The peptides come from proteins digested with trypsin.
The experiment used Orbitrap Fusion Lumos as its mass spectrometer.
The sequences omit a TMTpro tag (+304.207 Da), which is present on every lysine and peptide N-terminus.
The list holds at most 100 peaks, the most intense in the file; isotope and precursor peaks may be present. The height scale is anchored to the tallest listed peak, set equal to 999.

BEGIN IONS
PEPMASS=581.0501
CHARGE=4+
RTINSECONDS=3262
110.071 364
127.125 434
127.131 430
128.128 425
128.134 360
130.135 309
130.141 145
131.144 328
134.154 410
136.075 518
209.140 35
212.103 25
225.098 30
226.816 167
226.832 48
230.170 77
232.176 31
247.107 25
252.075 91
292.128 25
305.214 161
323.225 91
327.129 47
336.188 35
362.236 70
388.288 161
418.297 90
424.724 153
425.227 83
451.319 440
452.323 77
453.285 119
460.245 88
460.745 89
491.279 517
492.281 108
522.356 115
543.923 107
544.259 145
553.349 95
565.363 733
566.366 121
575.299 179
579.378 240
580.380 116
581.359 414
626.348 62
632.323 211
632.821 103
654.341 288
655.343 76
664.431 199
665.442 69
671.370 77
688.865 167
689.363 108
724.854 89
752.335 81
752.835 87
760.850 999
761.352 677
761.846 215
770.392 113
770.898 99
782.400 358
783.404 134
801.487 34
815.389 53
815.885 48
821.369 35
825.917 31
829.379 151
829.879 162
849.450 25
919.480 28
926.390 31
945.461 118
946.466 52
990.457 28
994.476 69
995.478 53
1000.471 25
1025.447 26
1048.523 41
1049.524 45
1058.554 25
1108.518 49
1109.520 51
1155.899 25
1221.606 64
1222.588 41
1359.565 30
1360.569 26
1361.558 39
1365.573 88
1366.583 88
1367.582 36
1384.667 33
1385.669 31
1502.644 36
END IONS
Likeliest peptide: GEYQYLNPNDHVNK plus a sodium ion in place of a proton (+21.982 Da), site not determined (probable, 90%)
Fragment ions:
mz,ion
110.071,imm(H)
127.125,tag reporter
127.131,tag reporter
128.128,tag reporter
128.134,tag reporter
130.135,tag reporter
130.141,tag reporter
131.144,tag reporter
134.154,tag reporter
136.075,imm(Y)
212.103,internal NP
292.128,internal YQ
305.214,whole tag
362.236,b1
451.319,y1
452.323,y1 isotope
460.745,y5-H2O++
491.279,b2
492.281,b2 isotope
565.363,y2
566.366,y2 isotope
575.299,y7++
626.348,a3
632.323,y8++
632.821,y8++ isotope
654.341,b3
655.343,b3 isotope
664.431,y3
688.865,y9++
689.363,y9++ isotope
770.392,y10++
770.898,y10++ isotope
782.400,b4
783.404,b4 isotope
801.487,y4
825.917,y11-NH3++
829.379,b11++
829.879,b11++ isotope
945.461,b5
946.466,b5 isotope
1058.554,b6